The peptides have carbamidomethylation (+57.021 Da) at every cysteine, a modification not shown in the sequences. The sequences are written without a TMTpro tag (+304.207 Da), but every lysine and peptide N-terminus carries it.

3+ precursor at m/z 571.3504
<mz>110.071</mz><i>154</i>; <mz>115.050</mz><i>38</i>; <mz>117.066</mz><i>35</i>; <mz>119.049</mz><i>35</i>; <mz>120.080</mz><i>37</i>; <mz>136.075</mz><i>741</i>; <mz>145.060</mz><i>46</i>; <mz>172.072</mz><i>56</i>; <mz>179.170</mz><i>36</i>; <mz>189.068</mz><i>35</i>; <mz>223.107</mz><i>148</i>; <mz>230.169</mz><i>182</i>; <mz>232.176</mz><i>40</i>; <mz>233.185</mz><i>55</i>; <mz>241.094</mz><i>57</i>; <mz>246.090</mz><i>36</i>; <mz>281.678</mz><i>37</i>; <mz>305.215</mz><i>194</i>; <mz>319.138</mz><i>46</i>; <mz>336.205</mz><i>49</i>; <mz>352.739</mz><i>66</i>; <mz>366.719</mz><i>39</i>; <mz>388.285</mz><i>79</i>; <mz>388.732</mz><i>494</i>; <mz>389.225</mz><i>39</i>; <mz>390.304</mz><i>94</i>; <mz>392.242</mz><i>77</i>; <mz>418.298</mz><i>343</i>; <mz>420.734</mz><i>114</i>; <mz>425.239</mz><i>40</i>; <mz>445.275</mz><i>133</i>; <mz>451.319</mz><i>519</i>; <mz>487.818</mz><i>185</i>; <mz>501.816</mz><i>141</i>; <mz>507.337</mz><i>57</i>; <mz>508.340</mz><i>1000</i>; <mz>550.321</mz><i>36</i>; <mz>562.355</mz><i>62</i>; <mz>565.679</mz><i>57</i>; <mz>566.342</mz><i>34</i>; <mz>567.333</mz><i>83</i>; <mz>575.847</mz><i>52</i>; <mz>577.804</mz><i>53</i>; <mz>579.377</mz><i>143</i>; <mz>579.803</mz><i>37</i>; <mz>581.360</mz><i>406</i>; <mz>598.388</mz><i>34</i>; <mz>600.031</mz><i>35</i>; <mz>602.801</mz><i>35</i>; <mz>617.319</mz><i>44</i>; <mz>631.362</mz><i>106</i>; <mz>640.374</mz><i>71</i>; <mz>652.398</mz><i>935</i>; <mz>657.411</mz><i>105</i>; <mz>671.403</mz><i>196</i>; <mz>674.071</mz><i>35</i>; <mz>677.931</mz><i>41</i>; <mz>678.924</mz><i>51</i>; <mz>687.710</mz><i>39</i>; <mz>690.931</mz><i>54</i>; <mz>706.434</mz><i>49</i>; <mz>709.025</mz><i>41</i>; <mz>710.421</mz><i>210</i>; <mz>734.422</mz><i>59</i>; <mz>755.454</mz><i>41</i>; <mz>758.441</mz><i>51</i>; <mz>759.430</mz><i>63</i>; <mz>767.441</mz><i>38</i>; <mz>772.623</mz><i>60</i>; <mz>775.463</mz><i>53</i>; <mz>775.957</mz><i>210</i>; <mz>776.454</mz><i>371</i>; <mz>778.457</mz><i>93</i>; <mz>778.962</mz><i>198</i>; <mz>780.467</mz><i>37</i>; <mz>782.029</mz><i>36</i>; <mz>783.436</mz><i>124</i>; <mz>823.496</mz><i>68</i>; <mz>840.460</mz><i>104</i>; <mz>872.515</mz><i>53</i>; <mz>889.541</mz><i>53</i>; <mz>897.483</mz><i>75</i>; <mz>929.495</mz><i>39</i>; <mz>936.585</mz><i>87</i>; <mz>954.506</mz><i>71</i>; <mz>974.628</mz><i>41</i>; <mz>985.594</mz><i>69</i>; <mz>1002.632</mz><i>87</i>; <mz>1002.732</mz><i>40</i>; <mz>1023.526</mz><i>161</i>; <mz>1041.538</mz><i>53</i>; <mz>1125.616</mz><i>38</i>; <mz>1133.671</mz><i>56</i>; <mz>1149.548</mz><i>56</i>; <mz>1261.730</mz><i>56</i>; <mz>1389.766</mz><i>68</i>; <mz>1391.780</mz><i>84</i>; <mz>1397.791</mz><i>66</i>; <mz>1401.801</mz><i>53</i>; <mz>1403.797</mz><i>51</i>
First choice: RVTDIIMQK
Estimated confidence: 99%
Calculated mass: 1711.0312 Da
Precursor error: -1.0 ppm
Share of listed intensity explained: 28%
Order taken from the database: R1-D4
Ions assigned: 281.678 y2-NH3++, 305.215 whole tag, 388.732 b4++, 445.275 b5++, 451.319 y1, 501.816 b6++, 562.355 y2-NH3, 565.679 precursor-NH3+++, 567.333 b7++, 579.377 y2, 631.362 b8++, 710.421 y3, 758.441 b4-H2O, 759.430 b4-NH3, 776.454 b4, 823.496 y4, 872.515 b5-NH3, 889.541 b5, 936.585 y5, 974.628 a6, 985.594 b6-NH3, 1002.632 b6, 1133.671 b7, 1261.730 b8

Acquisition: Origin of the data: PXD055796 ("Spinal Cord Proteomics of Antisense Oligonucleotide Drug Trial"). The sample analysed here came from Homo sapiens. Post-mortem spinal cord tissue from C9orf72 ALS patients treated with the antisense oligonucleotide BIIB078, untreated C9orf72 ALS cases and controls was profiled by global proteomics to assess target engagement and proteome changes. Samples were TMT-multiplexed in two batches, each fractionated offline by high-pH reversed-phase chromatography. The sample: run type: fraction series; material: spinal cord tissue; extract: high-pH reversed-phase peptide fraction; fraction: 24. Digest: trypsin. MS2 spectra: HCD, acquired on Orbitrap Astral.